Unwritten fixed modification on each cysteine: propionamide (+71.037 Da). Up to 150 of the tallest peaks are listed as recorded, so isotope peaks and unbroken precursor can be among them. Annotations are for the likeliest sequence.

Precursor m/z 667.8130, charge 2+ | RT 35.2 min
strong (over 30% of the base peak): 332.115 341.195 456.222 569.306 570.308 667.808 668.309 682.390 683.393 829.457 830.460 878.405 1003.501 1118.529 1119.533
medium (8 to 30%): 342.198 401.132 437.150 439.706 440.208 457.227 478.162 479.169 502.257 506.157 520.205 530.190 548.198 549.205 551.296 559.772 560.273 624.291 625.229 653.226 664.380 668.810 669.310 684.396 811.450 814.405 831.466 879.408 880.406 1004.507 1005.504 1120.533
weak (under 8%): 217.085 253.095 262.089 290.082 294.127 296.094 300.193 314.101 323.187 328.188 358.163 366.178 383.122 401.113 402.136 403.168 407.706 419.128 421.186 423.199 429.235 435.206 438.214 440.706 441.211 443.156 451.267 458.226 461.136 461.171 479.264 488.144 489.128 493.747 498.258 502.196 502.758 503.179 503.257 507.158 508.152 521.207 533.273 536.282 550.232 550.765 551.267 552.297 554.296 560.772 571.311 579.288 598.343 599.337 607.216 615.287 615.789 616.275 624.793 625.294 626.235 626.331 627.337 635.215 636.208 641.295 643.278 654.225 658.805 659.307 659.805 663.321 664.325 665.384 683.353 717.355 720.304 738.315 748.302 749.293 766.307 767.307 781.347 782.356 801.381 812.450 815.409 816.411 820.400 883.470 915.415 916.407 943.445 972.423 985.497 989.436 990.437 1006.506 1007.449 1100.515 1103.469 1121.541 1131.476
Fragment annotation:
mz,ion
341.20,y3 +HGK
456.22,y4 +D
569.31,y5 +L
682.39,y6 +I
829.46,y7 +F
1003.50,y8 +C
502.26,y8^2
1118.53,y9 +D
559.77,y9^2
624.29,y10^2 +E
217.09,b2 +SE
332.12,b3 +D
506.16,b4 +C
653.23,b5 +F
766.31,b6 +I
1131.48,b9 +LDH
438.21,y4-H2O
551.30,y5-H2O
664.38,y6-H2O
811.45,y7-H2O
985.50,y8-H2O
493.75,y8-NH3^2
1100.52,y9-H2O
550.77,y9-H2O^2
615.29,y10-H2O^2
314.10,b3-H2O
488.14,b4-H2O
635.22,b5-H2O
748.30,b6-H2O
478.16,a4
625.23,a5
738.32,a6
658.81,prec-H2O^2
667.81,prec^2
253.10,internal DH
290.08,internal DC
366.18,internal LDH
401.11,internal EDC-H2O
419.13,internal EDC
423.20,internal LDHG
435.21,internal CFI
437.15,internal DCF
479.26,internal ILDH
550.23,internal DCFI
342.20,y3 iso1
457.23,y4 iso1
458.23,y4 iso2
479.17,a4 iso1
502.76,y8^2 iso1
503.26,y8^2 iso2
507.16,b4 iso1
551.27,y9-H2O^2 iso1
552.30,y5-H2O iso1
560.27,y9^2 iso1
560.77,y9^2 iso2
570.31,y5 iso1
571.31,y5 iso2
615.79,y10-H2O^2 iso1
624.79,y10^2 iso1
625.29,y10^2 iso2
626.24,a5 iso1
654.23,b5 iso1
659.31,prec-H2O^2 iso1
659.81,prec-H2O^2 iso2
665.38,y6-H2O iso1
668.31,prec^2 iso1
668.81,prec^2 iso2
669.31,prec^2 iso3
683.39,y6 iso1
684.40,y6 iso2
767.31,b6 iso1
812.45,y7-H2O iso1
830.46,y7 iso1
831.47,y7 iso2
1004.51,y8 iso1
1005.50,y8 iso2
1006.51,y8 iso3
1119.53,y9 iso1
1120.53,y9 iso2
1121.54,y9 iso3
ID: SEDCFILDHGK, 0.99
PTMs: only the fixed ones
Elemental formula: C57H87N15O20S
Calculated monoisotopic mass: 1333.5973 Da
Error: +10.6 ppm
Share of listed intensity explained: 74%
Backbone bonds with an ion: 9 of 10
Measured neutral mass: 1333.611 Da
Order not shown by the fragments: G10-K11

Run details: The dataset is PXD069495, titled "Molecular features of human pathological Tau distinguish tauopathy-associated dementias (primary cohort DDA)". Derived from Homo sapiens. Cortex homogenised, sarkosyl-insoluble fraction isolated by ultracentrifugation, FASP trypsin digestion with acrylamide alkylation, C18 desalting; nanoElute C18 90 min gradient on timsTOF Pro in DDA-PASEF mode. The sample: material: cerebral cortex; clinical group: chronic traumatic encephalopathy; extract: sarkosyl-insoluble fraction. Digestion enzyme: trypsin. Instrument of acquisition: timsTOF Pro.